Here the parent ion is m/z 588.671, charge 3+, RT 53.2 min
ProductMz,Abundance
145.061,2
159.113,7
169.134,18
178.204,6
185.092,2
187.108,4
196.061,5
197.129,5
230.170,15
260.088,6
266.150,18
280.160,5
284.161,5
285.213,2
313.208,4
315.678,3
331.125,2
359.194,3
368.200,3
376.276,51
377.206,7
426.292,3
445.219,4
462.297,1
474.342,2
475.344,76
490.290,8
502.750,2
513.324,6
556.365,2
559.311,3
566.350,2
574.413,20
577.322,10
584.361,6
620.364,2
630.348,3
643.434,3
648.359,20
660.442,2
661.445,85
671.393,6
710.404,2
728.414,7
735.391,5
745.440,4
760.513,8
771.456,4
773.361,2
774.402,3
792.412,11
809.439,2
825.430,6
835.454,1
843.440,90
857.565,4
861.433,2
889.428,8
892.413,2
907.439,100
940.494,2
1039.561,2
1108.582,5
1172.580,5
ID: [+229.1629]-M[+15.9949]LSASGDPVSVVK[+229.1629]
Assignment confidence: 0.99
Formula: C71[13C]8H136N16[15N]2O24S | Monoisotopic mass: 1762.9905 Da | Matched intensity: 90% | Bond coverage: 12 of 12 | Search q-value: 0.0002 | Taxon: Mus musculus | Measured neutral mass: 1762.991 Da
Matched peaks:
mz,ion
145.061,int SG
159.113,int VS-CO
169.134,int PV-CO
187.108,int VS
197.129,int PV
230.170,tag ion
260.088,int SGD
266.150,int PVS-H2O
284.161,int PVS
331.125,int ASGD
359.194,int LSAS
376.276,y1
377.206,b1
426.292,b2-CH4SO
462.297,a2
475.344,y2
490.290,b2
513.324,b3-CH4SO
559.311,b3-H2O
574.413,y3
577.322,b3
584.361,b4-CH4SO
620.364,a4
630.348,b4-H2O
643.434,y4-H2O
648.359,b4
661.445,y4
671.393,b5-CH4SO
728.414,b6-CH4SO
735.391,b5
760.513,y5
774.402,b6-H2O
792.412,b6
843.440,b7-CH4SO
857.565,y6
889.428,b7-H2O
907.439,b7
940.494,b8-CH4SO
1039.561,b9-CH4SO
1172.580,b10-H2O

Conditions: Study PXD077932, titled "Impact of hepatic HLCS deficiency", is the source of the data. The specimen is from Mus musculus. Experimental condition: run type: fraction series; material: liver; genotype: Hlcs floxed; time: 24 h fasted; tmt mix: eGFP-injected control and iCre-injected Hlcs liver knockout; fraction: 4. The sample was digested using trypsin. Acquisition: HCD on Orbitrap Fusion Lumos.